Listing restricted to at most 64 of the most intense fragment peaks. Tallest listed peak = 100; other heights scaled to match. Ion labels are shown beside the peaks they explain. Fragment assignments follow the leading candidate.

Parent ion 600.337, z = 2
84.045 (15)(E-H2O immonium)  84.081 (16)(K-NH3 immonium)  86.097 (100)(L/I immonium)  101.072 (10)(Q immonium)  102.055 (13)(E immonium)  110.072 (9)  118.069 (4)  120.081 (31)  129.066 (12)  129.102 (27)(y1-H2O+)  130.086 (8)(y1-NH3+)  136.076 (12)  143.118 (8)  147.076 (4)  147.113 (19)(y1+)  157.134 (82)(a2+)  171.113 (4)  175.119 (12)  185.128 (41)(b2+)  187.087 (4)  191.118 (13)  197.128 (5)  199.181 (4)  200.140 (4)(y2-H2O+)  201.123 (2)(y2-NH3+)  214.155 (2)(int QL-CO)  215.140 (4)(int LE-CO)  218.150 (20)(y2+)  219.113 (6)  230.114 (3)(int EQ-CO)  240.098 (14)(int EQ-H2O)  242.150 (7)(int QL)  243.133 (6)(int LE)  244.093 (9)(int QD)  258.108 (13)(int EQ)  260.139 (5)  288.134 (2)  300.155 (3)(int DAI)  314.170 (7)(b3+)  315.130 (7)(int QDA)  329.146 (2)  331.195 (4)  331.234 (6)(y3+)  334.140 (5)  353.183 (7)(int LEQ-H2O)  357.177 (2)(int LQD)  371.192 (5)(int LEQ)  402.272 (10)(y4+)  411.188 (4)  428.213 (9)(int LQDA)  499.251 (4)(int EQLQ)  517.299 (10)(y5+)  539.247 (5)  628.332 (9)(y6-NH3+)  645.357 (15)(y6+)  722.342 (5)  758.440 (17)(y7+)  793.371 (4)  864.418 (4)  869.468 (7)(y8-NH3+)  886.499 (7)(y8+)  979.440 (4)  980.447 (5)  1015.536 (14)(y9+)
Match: ALEQLQDAIAK 99%
Formula: C52H90N14O18; Calculated mass: 1198.6558 Da; Share of listed intensity explained: 76%; Protein match: Superoxide dismutase (LOC100785490, A5JVZ7); Residues: 80-90; Precursor neutral mass: 1198.659 Da

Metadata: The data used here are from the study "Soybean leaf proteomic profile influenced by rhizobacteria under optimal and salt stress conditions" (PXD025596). The specimen is from Glycine max. Recorded for this sample: material: leaf; setting: growth chamber, vermiculite; time: 28 days after planting. The proteins underwent trypsin digestion. These spectra were measured on Q Exactive HF.